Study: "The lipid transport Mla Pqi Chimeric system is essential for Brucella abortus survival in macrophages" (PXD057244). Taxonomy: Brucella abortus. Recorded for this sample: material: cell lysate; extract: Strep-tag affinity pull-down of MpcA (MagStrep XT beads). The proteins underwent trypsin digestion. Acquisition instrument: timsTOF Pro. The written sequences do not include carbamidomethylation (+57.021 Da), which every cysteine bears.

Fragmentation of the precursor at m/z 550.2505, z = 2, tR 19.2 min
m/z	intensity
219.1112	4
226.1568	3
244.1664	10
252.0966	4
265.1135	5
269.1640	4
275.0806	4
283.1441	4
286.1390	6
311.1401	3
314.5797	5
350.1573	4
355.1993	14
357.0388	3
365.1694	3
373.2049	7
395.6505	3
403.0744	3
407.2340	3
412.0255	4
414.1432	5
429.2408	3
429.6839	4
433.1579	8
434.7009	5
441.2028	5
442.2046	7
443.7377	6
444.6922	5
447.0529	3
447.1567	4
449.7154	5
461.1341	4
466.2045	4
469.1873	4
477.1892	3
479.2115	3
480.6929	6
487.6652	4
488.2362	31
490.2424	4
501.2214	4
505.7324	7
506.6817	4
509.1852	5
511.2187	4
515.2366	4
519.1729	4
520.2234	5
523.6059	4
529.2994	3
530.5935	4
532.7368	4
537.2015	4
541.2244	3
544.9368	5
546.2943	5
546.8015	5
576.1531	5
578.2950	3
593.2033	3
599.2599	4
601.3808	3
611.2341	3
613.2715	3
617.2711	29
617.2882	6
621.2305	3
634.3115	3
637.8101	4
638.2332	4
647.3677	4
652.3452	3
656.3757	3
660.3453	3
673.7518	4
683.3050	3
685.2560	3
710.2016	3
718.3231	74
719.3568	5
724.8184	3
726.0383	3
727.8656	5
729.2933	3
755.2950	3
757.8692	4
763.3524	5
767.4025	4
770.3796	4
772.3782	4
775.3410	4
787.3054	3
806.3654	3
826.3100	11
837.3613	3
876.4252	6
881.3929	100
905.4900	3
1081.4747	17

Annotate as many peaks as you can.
{"244.1664": "y2", "373.2049": "y3", "488.2362": "y4", "617.2711": "y5", "718.3231": "y6", "881.3929": "y7", "441.2028": "y7^2", "219.1112": "b2", "226.1568": "y2-H2O", "355.1993": "y3-H2O", "599.2599": "y5-H2O", "505.7324": "y8-H2O^2", "283.1441": "FY-CO internal", "311.1401": "FY internal", "509.1852": "YTED internal"}

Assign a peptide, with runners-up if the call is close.
#1 AFYTEDEPK (secure)

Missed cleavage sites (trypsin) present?
The peptide contains none.